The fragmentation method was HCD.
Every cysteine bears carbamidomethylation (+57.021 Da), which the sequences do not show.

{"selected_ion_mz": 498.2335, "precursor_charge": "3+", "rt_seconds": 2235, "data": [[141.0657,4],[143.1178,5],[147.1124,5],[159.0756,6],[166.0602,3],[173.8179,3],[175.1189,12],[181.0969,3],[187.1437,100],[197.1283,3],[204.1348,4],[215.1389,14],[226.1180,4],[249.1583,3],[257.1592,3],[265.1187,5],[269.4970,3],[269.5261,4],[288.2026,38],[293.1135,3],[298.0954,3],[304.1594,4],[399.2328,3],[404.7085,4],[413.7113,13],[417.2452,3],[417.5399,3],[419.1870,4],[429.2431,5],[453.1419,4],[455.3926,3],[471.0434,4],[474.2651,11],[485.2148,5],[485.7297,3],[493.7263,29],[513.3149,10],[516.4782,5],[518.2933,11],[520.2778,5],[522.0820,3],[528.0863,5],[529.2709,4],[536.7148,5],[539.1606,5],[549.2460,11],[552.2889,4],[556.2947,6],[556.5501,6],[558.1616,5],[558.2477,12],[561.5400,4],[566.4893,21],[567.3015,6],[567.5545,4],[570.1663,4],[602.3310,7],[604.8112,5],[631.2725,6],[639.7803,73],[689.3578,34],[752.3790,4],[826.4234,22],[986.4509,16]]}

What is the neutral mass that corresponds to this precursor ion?
With 1.00728 as the proton mass, (m/z − 1.00728) × 3 = 1491.679 Da.

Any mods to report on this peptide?
No, nothing to report.

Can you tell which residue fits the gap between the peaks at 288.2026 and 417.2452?
Gap 129.0426: glutamate (E), residue mass 129.0426.

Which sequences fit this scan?
TLYECHSQGEIR
Conf.: 0.99
Also possible: none

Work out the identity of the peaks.
175.1189	y(1)
187.1437	a(2)
197.1283	b(2)-H2O
215.1389	b(2)
265.1187	internal YE-CO
288.2026	y(2)
293.1135	internal YE
298.0954	internal CH
399.2328	y(3)-H2O
404.7085	y(7)-H2O++
413.7113	y(7)++
417.2452	y(3)
453.1419	internal YEC
474.2651	y(4)
485.2148	y(8)-NH3++
493.7263	y(8)++
549.2460	y(9)-H2O++
558.2477	y(9)++
602.3310	y(5)
631.2725	y(10)-NH3++
639.7803	y(10)++
689.3578	y(6)
826.4234	y(7)
986.4509	y(8)